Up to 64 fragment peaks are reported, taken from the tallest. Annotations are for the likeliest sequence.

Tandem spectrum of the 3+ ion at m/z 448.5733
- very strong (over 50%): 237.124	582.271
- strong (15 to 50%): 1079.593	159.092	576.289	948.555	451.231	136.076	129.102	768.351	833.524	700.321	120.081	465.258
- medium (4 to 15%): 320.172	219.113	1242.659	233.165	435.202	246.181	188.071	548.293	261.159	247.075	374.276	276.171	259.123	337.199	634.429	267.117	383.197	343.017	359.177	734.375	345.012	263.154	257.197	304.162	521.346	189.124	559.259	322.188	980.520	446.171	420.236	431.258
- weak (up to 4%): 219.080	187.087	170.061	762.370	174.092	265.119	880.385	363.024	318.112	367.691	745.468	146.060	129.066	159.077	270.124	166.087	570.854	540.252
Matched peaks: 246.181 = y_2 +KV, 374.276 = y_3 +K, 521.346 = y_4 +F, 634.429 = y_5 +L, 833.524 = y_7 +AQ, 948.555 = y_8 +D, 1079.593 = y_9 +M, 1242.659 = y_10 +Y, 265.119 = b_2 +TY, 745.468 = y_6-NH3, 237.124 = a_2, 318.112 = int MDA, 446.171 = int MDAQ, 120.081 = immonium F, 136.076 = immonium Y
Hits:
1. TYMDAQLFKKV [confident, 99%]
Elemental formula: C62H98N14O17S
Monoisotopic mass: 1342.6955 Da
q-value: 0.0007
Order taken from the database: A5-Q6, K10-V11
Looks chimeric with: RYQQWMERF (3+), giving 166.087 = y_1, 320.172 = b_2, 322.188 = y_2, 451.231 = y_3, 576.289 = b_4, 582.271 = y_4, 762.370 = b_5, 768.351 = y_5

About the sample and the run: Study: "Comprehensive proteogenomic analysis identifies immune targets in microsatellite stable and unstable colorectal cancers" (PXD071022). The specimen is from Homo sapiens. Take into account that no protease digestion was applied to these peptides. Instrument = Orbitrap Ascend.